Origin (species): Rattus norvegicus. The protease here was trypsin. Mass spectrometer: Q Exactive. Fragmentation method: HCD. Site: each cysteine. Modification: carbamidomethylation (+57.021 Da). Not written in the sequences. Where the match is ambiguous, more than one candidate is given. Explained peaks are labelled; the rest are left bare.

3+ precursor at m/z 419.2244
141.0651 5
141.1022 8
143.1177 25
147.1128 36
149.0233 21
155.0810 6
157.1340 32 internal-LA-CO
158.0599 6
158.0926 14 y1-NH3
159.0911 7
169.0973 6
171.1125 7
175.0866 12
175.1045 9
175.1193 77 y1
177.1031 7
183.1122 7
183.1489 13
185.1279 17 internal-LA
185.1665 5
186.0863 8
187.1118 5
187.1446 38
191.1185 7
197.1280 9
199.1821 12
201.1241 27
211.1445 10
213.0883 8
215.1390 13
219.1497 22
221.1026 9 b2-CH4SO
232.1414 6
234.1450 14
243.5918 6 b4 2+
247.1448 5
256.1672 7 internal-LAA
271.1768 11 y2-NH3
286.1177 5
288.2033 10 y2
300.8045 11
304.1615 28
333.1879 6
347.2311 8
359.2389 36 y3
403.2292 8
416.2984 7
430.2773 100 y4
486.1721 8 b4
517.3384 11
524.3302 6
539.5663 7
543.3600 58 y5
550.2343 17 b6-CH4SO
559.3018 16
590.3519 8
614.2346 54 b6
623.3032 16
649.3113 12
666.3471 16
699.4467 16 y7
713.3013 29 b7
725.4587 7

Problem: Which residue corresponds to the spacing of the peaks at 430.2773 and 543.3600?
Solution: That is a gap of 113.0827, so it matches leucine or isoleucine (L/I) (residue mass 113.0841).

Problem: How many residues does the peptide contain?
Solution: It contains 12 residues.

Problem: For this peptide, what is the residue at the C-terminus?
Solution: The residue is arginine (R).

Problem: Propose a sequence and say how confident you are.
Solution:
  HM[Oxidation]NSAGVLAALR: 0.99

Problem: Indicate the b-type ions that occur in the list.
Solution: b4, b6 and b7.

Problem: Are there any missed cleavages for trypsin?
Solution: No.